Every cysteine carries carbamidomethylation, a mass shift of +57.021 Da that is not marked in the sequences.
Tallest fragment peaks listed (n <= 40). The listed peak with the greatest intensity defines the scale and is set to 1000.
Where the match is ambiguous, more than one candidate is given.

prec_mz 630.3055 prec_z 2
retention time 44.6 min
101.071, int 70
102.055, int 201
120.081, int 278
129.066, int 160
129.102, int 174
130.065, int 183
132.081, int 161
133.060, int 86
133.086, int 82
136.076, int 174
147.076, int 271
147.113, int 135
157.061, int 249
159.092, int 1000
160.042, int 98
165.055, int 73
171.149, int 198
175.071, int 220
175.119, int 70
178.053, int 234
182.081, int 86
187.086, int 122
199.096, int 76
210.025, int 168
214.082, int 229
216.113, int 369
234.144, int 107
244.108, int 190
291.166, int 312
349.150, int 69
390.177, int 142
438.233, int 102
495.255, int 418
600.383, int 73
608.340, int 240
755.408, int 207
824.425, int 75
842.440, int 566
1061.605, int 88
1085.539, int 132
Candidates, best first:
  SSGWSFLGFGSK: 99%
Error: -1.4 ppm | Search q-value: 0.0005 | Observed mass: 1258.596 Da
Fragment annotation: 147.113 = y1 | 234.144 = y2 | 291.166 = y3 | 438.233 = y4 | 495.255 = y5 | 608.340 = y6 | 755.408 = y7 | 842.440 = y8 | 1085.539 = y10 | 175.071 = b2 | 129.102 = y1-H2O | 824.425 = y8-H2O | 157.061 = b2-H2O | 214.082 = b3-H2O | 147.076 = a2 | 216.113 = internal GW-CO | 244.108 = internal GW | 349.150 = internal GFGS | 120.081 = imm(F) | 159.092 = imm(W)

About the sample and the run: Organism of origin: Macrostomum lignano. Sample details: strain: DV1; material: adhesive footprints. Protein cleavage by trypsin. Instrument used: Q Exactive. Fragmentation used: HCD.